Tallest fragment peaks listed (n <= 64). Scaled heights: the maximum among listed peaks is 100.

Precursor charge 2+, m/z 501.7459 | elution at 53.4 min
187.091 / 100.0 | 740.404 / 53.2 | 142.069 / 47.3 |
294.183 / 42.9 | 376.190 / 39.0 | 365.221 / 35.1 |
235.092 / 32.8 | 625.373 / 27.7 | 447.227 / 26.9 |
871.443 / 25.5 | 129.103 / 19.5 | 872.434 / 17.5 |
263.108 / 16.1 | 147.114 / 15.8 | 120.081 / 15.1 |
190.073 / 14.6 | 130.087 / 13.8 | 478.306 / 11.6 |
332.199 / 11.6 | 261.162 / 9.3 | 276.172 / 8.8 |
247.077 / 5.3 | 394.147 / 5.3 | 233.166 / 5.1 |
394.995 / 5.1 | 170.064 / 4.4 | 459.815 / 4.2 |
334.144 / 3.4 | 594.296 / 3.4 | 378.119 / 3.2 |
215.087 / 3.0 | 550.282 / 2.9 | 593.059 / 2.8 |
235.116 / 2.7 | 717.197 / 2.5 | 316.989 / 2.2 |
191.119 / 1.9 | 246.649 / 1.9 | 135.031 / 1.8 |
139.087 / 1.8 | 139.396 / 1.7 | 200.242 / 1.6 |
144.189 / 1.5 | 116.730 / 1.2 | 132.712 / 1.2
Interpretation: MMDFLAFK (0.99)
Molecular formula: C47H71N9O11S2
Calculated monoisotopic mass: 1001.4714 Da
Precursor error: +5.8 ppm
Bond coverage: 7 of 7
Residues the ladder does not order: none
Peaks accounted for: y1 (147.114) | y2 (294.183) | y3 (365.221) | y4 (478.306) | y5 (625.373) | y6 (740.404) | y7 (871.443) | b3 (378.119) | y1-H2O (129.103) | y1-NH3 (130.087) | y2-H2O (276.172) | a2 (235.092) | FL-CO internal (233.166) | MD internal (247.077) | FL internal (261.162) | FLA internal (332.199) | DFL internal (376.190) | MDF internal (394.147) | DFLA internal (447.227) | imm. F (120.081)

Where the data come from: This one is from Homo sapiens. Fragmented by HCD.